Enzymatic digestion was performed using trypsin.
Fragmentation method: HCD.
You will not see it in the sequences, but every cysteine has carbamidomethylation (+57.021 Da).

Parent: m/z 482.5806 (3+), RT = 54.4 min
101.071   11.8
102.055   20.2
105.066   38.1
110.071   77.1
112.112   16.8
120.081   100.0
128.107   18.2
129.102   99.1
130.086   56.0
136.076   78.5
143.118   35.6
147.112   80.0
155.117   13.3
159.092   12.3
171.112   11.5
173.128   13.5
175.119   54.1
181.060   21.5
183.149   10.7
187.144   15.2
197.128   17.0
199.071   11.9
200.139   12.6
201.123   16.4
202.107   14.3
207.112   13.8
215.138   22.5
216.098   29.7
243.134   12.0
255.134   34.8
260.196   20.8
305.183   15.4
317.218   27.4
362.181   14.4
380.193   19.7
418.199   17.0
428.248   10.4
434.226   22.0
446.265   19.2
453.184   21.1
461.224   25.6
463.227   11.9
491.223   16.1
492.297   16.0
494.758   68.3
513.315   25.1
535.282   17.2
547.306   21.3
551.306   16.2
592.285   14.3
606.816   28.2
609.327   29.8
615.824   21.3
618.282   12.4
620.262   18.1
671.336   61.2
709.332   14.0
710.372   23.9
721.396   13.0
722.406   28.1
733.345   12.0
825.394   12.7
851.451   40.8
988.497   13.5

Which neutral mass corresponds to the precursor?
1444.720 Da, i.e. (m/z − 1.00728) × 3.

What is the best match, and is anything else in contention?
SQELHELYEGLK
Assignment confidence: 0.99

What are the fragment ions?
101.071: Q immonium, 102.055: E immonium, 110.071: H immonium, 129.102: y1-18, 130.086: y1-17, 136.076: Y immonium, 143.118: internal GL-28, 147.112: y1, 171.112: internal GL, 199.071: b2-17, 215.138: internal EL-28, 216.098: b2, 243.134: internal EL, 260.196: y2, 317.218: y3, 362.181: internal ELH-18, 380.193: internal ELH, 428.248: y4-18, 446.265: y4, 494.758: y8^2, 551.306: y9^2, 606.816: y10-18^2, 609.327: y5, 615.824: y10^2, 671.336: y11-17^2, 722.406: y6, 851.451: y7, 988.497: y8

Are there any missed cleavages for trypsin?
Missed sites: 0.